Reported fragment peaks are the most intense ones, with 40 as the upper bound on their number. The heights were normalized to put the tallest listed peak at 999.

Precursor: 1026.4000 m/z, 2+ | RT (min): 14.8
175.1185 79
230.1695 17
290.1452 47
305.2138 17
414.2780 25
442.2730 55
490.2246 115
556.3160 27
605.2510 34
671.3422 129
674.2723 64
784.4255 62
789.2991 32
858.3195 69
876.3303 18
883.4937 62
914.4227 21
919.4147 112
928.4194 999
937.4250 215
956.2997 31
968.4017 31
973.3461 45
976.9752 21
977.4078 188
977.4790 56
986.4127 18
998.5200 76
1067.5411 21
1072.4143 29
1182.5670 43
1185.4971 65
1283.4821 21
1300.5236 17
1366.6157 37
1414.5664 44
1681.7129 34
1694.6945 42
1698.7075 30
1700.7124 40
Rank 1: [TMTpro]-HNDIVDS[Phospho]DS[Phospho]DAEDR
Probability correct: 0.99
Mods: a TMTpro tag on the N-terminus, phosphorylation on S7 and phosphorylation on S9; Chemical formula: C69[13C]7H121N21[15N]2O39P2; Mass error: +0.6 ppm; Explained intensity: 36%; Bond coverage: 10 of 13; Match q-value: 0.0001; Protein match: Nucleolar protein 14 (NOP14, P78316); Protein positions: 140-153; Measured neutral mass: 2050.785 Da
Peak labels:
mz,ion
175.1185,y1
290.1452,y2
305.2138,cleaved tag
414.2780,a1
442.2730,b1
490.2246,y4
556.3160,b2
605.2510,y5
671.3422,b3
674.2723,y6-H3PO4
784.4255,b4
789.2991,y7-H3PO4
883.4937,b5
956.2997,y8-H3PO4
977.4078,parent-H3PO4++
998.5200,b6
1067.5411,b7-H3PO4
1182.5670,b8-H3PO4
1283.4821,y11-H3PO4

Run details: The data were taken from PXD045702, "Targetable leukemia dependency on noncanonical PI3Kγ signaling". Species: Homo sapiens. The sample: extract: phosphopeptide enrichment (Fe-NTA). The digest was prepared with trypsin. MS/MS on Orbitrap Fusion Lumos, fragmentation by HCD.